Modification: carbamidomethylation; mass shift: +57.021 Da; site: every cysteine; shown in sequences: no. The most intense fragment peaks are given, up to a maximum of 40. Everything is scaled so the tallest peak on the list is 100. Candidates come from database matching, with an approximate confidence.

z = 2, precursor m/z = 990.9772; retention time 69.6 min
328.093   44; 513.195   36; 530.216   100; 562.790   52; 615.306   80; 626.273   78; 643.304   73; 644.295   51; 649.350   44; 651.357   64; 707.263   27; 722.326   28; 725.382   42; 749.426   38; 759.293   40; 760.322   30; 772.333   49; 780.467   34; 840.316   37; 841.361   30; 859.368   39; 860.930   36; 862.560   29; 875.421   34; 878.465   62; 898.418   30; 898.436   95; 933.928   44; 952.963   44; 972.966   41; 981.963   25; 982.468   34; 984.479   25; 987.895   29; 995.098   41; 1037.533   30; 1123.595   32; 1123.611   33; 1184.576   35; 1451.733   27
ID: SVGNGDIDTPFEVSQFLR (confidence 90%)
PTMs: none
Calculated mass: 1979.9589 Da
Precursor mass error: -9.6 ppm
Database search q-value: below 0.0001
Specificity: one end was not made by the enzyme
Order taken from the database: S1-D6, D8-T9, P10-F11, V13-R18
Fragment assignments: y6 at 749.43, y7 +E at 878.47, y12 at 1451.73, b6 at 530.22, b7 +I at 643.30, b9 +DT at 859.37, b6-NH3 at 513.20, b7-NH3 at 626.27, b9-H2O at 841.36, a7 at 615.31, parent-H2O++ at 981.96, parent-NH3++ at 982.47

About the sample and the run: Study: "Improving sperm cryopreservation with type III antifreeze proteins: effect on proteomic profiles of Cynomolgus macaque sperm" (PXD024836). Sample conditions: organism: Macaca fascicularis; material: sperm. Peptides were produced with trypsin as the protease. Instrument: timsTOF Pro.